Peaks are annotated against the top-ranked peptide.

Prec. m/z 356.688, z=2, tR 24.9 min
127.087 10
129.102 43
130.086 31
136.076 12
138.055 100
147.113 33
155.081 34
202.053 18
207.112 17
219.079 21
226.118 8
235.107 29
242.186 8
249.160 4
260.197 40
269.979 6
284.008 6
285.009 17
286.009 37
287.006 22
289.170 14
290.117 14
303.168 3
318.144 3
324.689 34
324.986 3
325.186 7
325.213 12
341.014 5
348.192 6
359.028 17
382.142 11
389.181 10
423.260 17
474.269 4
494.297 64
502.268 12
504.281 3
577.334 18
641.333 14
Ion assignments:
494.297 y4
129.102 y1-H2O
260.197 y2
324.689 parent-CH4SO^2
155.081 b2-CH4SO
147.113 y1
130.086 y1-NH3
219.079 b2
577.334 y5-CH4SO
423.260 y3
290.117 b3
641.333 y5
502.268 b5-CH4SO
136.076 imm Y
382.142 internal M[+15.9949]AY
389.181 b4-CH4SO
226.118 b3-CH4SO
242.186 y2-H2O
348.192 internal AYL
Hits:
  AM[+15.9949]AYLK - 99%
Modifications: oxidation on M2
Molecular formula: C32H53N7O9S
Theoretical neutral mass: 711.3625 Da
Explained intensity: 56%
Bond coverage: 5 of 5
Protein match: RNA polymerase II-associated protein 3 (RPAP3, Q9H6T3)
Residues: 323-328
Species: Homo sapiens
Observed mass: 711.361 Da
Stretches of unproven order: none

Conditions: Derived from Homo sapiens. Proteolysis: trypsin. The fragments were produced by HCD.